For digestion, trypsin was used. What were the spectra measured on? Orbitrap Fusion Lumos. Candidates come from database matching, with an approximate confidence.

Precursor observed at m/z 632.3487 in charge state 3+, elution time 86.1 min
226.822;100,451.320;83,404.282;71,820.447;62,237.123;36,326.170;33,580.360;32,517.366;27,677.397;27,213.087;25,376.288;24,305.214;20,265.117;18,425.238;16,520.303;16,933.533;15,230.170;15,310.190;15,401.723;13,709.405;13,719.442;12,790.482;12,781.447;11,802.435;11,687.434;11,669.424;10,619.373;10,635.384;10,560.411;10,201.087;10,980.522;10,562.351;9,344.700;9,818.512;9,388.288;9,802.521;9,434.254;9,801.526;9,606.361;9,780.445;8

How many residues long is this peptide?
14 residues.

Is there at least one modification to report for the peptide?
Yes, the peptide is modified: a TMTpro tag on K14.

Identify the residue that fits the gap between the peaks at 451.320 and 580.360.
The difference is 129.040, which corresponds to glutamate (E), residue mass 129.043.

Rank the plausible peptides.
- TYLPDIVIEAAEEK(tmtpro) (firm)

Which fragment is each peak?
- 237.123: a2+
- 265.117: b2+
- 305.214: intact tag
- 326.170: LPD internal
- 425.238: PDIV internal
- 451.320: y1+
- 562.351: y2-H2O+
- 580.360: y2+
- 709.405: y3+
- 780.445: y4+
- 802.435: b7+
- 980.522: y6+

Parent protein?
Putative pilus assembly transmembrane protein (PilQ, Q6MRH2), residues 232 to 245.